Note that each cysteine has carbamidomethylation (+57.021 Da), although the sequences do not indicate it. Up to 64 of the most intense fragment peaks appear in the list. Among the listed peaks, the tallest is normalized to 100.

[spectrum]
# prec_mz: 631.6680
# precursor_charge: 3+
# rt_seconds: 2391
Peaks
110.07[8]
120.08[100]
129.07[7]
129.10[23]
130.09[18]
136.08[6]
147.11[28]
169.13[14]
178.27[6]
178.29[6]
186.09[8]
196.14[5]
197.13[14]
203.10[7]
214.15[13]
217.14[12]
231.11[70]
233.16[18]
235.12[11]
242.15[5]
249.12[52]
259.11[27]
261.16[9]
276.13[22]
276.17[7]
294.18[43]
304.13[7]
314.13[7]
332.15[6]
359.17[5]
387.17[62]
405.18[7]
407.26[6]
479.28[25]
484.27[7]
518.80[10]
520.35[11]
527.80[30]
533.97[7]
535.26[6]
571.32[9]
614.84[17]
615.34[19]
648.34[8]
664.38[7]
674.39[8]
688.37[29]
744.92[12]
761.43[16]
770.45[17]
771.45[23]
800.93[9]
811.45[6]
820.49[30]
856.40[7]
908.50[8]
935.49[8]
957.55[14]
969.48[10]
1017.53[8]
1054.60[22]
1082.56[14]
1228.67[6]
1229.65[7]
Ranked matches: {"EFQLFSSPHGKDLLFK": "almost certain"}
PTMs: none
Chemical formula: C90H133N21O24
Monoisotopic mass: 1891.9832 Da
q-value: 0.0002
Protein match: Serotransferrin (TF, P02787)
Location: 300-315
Observed mass: 1891.982 Da
Order not fixed by the main ion series: E1-Q3, G10-D12
Labelled peaks:
  147.11 y1 +K
  294.18 y2 +F
  407.26 y3 +L
  520.35 y4 +L
  820.49 y7 +GKD
  957.55 y8 +H
  479.28 y8²⁺
  1054.60 y9 +P
  527.80 y9²⁺
  571.32 y10²⁺ +S
  1228.67 y11 +S
  614.84 y11²⁺
  688.37 y12²⁺ +F
  744.92 y13²⁺ +L
  405.18 b3 +EFQ
  129.10 y1-H2O
  130.09 y1-NH3
  276.17 y2-H2O
  518.80 y9-H2O²⁺
  259.11 b2-H2O
  387.17 b3-H2O
  249.12 a2
  214.15 int. QL-CO
  233.16 int. LF-CO
  235.12 int. PH
  242.15 int. QL
  261.16 int. LF
  276.13 int. FQ
  535.26 int. PHGKD
  110.07 imm(H)
  120.08 imm(F)
  615.34 y11²⁺ M+1

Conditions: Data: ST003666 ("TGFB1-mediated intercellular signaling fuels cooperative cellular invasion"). The biological source of the sample is Homo sapiens. Recorded for this sample: material: conditioned medium; strain: leader subpopulation. Cleavage enzyme: trypsin. These are HCD spectra acquired on Thermo Orbitrap Fusion Lumos Tribrid.